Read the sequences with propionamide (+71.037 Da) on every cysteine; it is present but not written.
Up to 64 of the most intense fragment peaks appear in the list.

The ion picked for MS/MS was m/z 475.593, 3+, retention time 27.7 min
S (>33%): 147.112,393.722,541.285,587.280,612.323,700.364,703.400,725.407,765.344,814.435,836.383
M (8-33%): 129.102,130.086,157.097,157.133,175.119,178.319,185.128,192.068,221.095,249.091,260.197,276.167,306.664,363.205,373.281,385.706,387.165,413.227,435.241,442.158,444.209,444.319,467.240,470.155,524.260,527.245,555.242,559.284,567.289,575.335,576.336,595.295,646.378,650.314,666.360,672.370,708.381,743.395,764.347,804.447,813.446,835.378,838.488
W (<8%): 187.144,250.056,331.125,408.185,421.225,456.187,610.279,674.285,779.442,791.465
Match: RDDSLLLAQHTR (50%); alternatively RDDSILLAQHTR (50%)
The sequence fits with Ile and with Leu.
Measured neutral mass: 1423.757 Da
Annotated peaks (best match):
587.280  b5
612.323  y5
700.364  b6
725.407  y6
541.285  y4
413.227  y3
559.284  a5
672.370  a6
175.119  y1
813.446  b7
838.488  y7
276.167  y2
387.165  b3
595.295  y5-NH3
306.664  y5 2+
524.260  y4-NH3
708.381  y6-NH3
363.205  y6 2+
456.187  b4-H2O

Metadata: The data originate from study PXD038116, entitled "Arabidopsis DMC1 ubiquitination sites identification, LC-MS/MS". Sample conditions: organism: Arabidopsis thaliana; material: recombinant DMC1 protein purified from Escherichia coli; treatment: in vitro ubiquitination assay. Digest: trypsin. Spectrometer: Orbitrap Fusion Lumos.